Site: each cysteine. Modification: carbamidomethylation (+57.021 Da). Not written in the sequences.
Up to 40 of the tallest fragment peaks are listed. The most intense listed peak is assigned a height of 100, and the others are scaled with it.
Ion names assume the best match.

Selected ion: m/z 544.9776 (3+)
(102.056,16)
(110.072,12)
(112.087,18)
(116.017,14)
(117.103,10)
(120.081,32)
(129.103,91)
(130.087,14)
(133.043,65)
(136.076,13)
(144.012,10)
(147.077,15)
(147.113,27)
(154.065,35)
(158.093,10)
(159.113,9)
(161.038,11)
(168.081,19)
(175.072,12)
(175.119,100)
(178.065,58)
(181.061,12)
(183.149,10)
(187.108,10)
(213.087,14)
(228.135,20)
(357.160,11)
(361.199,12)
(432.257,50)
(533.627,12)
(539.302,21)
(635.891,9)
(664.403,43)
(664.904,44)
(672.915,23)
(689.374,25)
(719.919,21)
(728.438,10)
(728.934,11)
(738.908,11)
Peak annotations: 175.119 y_1 | 672.915 y_12(2+) | 158.093 y_1-NH3 | 635.891 y_11-NH3(2+) | 664.403 y_12-NH3(2+) | 728.438 y_13-NH3(2+) | 133.043 a_1 | 539.302 precursor-NH3(3+) | 228.135 int. GGL | 112.087 immonium R-NH3 | 120.081 immonium F | 664.904 y_12-NH3(2+) iso1 | 728.934 y_13-NH3(2+) iso1
First choice: CQGGLRGVTFLLRR
ID confidence: 60%
Precursor neutral mass: 1631.911 Da

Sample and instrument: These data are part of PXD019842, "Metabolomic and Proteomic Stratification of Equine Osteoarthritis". Taxonomy: Equus caballus. The sample: material: synovial fluid; extract: native (no depletion). Digestion was done with trypsin. These spectra were measured on Q Exactive.